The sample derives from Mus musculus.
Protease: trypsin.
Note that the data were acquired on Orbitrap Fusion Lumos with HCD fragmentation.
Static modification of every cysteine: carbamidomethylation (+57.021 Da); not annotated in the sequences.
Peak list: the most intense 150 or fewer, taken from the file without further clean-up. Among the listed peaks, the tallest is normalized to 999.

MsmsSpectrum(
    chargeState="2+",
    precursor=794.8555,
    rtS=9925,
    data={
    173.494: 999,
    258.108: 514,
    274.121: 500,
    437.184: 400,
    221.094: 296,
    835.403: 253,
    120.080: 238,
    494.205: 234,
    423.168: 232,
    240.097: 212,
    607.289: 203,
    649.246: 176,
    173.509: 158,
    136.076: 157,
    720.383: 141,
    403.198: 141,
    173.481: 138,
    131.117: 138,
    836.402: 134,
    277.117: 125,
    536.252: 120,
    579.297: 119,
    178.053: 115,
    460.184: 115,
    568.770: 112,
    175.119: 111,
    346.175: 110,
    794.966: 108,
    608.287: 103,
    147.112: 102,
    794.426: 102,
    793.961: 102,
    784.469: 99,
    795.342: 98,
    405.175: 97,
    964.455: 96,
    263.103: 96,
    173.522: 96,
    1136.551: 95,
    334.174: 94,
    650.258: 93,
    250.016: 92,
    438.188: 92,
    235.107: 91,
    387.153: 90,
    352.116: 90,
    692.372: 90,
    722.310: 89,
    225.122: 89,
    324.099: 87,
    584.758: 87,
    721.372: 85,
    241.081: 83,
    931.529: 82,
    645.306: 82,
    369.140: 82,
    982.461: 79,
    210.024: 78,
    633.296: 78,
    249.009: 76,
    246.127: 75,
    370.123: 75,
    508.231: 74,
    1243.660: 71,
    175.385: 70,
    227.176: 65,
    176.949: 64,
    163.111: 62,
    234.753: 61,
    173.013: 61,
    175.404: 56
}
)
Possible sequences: {"LCYVALDFEQEMA": "99%"}
Calculated monoisotopic mass: 1587.6949 Da | Precursor error: +1.0 ppm | Intensity explained: 38% | Bonds covered: 7 of 12 | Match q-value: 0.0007 | Order not fixed by the main ion series: L1-C2, L6-D7, E9-E11, M12-A13
Annotated peaks: 120.080 [Imm-F]; 136.076 [Imm-Y]; 221.094 [y2]; 246.127 [a2]; 274.121 [b2]; 334.174 [internal-YVA]; 369.140 [internal-EQE-H2O]; 387.153 [internal-EQE]; 405.175 [internal-FEQ]; 423.168 [internal-CYV]; 437.184 [b3]; 438.188 [b3 iso1]; 460.184 [y4-H2O]; 494.205 [internal-CYVA]; 536.252 [b4]; 579.297 [a5]; 607.289 [b5]; 608.287 [b5 iso1]; 835.403 [b7]; 836.402 [b7 iso1]; 964.455 [b8-H2O]; 982.461 [b8]